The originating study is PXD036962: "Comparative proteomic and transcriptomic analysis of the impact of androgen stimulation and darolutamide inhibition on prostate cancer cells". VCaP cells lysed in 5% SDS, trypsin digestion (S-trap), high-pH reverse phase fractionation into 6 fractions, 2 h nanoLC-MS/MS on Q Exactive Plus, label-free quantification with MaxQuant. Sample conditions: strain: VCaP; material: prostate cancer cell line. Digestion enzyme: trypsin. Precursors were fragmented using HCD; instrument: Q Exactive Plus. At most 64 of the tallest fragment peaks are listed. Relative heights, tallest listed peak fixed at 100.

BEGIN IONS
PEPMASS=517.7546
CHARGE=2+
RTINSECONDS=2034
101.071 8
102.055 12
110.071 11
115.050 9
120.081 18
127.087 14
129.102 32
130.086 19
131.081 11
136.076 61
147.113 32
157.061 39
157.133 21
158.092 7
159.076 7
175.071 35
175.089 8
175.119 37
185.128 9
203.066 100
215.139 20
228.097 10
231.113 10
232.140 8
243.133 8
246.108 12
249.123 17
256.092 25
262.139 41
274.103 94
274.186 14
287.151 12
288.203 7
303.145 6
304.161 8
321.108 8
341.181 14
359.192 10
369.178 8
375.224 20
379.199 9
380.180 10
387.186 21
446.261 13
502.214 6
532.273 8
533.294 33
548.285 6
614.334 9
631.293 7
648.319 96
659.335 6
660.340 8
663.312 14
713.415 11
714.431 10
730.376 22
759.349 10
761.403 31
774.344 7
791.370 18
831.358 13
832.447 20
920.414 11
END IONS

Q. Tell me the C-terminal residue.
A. Lysine [K].

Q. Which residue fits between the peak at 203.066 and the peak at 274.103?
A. Spacing 71.037 -> alanine (A), residue mass 71.037.

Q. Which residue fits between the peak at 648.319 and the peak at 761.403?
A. That is a gap of 113.084, so it matches leucine or isoleucine (L/I) (residue mass 113.084).

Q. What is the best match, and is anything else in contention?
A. SDALN[+0.9840]SAIDK
Certainty: 0.99

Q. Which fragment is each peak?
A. y1-H2O = 129.102; y1-NH3 = 130.086; SA-CO internal = 131.081; y1 = 147.113; AL-CO internal = 157.133; SA internal = 159.076; a2 = 175.071; AL internal = 185.128; b2 = 203.066; a3 = 246.108; b3-H2O = 256.092; y2 = 262.139; b3 = 274.103; a4 = 359.192; b4-H2O = 369.178; y3 = 375.224; b4 = 387.186; y4 = 446.261; b5 = 502.214; y5 = 533.294; y6-NH3 = 631.293; y6 = 648.319; y7 = 761.403; y8 = 832.447